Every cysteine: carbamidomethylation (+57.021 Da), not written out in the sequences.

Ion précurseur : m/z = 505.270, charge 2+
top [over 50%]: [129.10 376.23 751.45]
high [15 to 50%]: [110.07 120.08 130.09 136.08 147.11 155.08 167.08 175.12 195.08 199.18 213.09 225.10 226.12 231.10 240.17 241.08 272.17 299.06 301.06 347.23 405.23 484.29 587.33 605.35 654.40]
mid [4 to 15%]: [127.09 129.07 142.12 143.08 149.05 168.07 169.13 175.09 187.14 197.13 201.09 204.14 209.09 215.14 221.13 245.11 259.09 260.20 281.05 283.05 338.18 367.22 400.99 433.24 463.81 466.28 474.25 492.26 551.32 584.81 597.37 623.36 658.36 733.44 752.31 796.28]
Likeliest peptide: EEPGIHSLK [very strong, 99%]
Modified residues: none | Source protein: Hypoxia up-regulated protein 1 (HYOU1, Q9Y4L1) | Location: 455-463 | Order not shown by the fragments: none
Assigned peaks: 110.07 [imm. H], 129.10 [y1-H2O], 130.09 [y1-NH3], 147.11 [y1], 231.10 [a2], 241.08 [b2-H2O], 259.09 [b2], 260.20 [y2], 338.18 [internal IHS], 347.23 [y3], 367.22 [y7-H2O++], 376.23 [y7++], 405.23 [internal PGIH], 466.28 [y4-H2O], 484.29 [y4], 492.26 [internal PGIHS], 597.37 [y5], 605.35 [internal PGIHSL], 654.40 [y6], 733.44 [y7-H2O], 751.45 [y7]

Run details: The sample was sourced from Homo sapiens. Spectra were acquired by HCD fragmentation.